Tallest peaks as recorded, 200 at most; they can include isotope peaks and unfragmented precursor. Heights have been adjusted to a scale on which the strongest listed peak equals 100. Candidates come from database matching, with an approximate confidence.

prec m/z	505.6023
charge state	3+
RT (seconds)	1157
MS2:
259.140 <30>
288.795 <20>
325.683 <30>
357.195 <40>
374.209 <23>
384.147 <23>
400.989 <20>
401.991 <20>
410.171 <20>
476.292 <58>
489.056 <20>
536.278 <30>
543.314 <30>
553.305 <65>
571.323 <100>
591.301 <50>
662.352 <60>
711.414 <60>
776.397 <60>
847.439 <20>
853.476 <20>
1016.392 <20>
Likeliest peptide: RAEITPANADTVTR - 90%
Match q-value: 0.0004
Protein's organism: Escherichia coli
Order not shown by the fragments: R1-E3, I4-T5, T11-R14
Identified fragments: b5 at 571.323, b5-H2O at 553.305, y6 at 662.352, y7 at 776.397, y4 at 476.292, y5 at 591.301, b3 at 357.195, y2-NH3 at 259.140, b6-H2O++ at 325.683, b8 at 853.476, y8 at 847.439

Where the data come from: The peptides result from digestion with trypsin. The mass spectrometer was TripleTOF 5600.